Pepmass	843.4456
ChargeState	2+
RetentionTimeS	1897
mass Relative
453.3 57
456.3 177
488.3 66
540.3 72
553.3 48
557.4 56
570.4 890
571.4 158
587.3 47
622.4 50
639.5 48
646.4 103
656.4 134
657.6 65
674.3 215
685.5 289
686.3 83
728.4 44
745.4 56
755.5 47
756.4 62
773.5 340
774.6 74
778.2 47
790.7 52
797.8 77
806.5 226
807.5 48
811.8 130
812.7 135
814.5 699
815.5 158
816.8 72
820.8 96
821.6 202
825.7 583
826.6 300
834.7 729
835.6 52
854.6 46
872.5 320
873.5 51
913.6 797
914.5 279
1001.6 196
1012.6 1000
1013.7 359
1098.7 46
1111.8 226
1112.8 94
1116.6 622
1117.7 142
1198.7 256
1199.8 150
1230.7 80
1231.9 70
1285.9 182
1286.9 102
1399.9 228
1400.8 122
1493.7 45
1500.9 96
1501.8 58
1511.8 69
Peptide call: (+57.02)-KTNSSVVVEDNPAIR [toss-up, 60%]; or K(+57.02)TNSSVVVEDNPAIR [long shot, 25%]
Source protein: Large ribosomal subunit protein uL30 (rpmD, A6QJ74)
Position in protein: 30-44
Protein's organism: Staphylococcus aureus
Precursor neutral mass: 1684.877 Da
Fragment assignments, taking the likeliest candidate: y4 = 456.3 | y5 = 570.4 | y6 = 685.5 | y7 = 814.5 | y8 = 913.6 | y9 = 1012.6 | y10 = 1111.8 | y11 = 1198.7 | y12 = 1285.9 | y13 = 1399.9 | y14 = 1500.9 | b4 = 488.3 | b6 = 674.3 | b7 = 773.5 | b8 = 872.5 | b9 = 1001.6 | b10 = 1116.6 | b11 = 1230.7 | b14 = 1511.8 | y5-NH3 = 553.3 | b5-H2O = 557.4 | b6-H2O = 656.4 | b7-H2O = 755.5 | b8-H2O = 854.6 | b10-H2O = 1098.7 | a6 = 646.4 | a7 = 745.4 | precursor-H2O²⁺ = 834.7 | y5+i = 571.4 | y6+i = 686.3 | b7+i = 774.6 | y7+i = 815.5 | b8+i = 873.5 | y8+i = 914.5 | y9+i = 1013.7 | y10+i = 1112.8 | b10+i = 1117.7 | y11+i = 1199.8 | b11+i = 1231.9 | y12+i = 1286.9 | y13+i = 1400.8 | y14+i = 1501.8

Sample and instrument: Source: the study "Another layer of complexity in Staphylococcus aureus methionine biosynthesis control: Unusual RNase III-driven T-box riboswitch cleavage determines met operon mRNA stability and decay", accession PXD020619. The sample material stems from Staphylococcus aureus subsp. aureus str. Newman. The digesting enzyme was trypsin. Which fragmentation method? CID. MS2 resolution: low (0.5 m/z tolerance).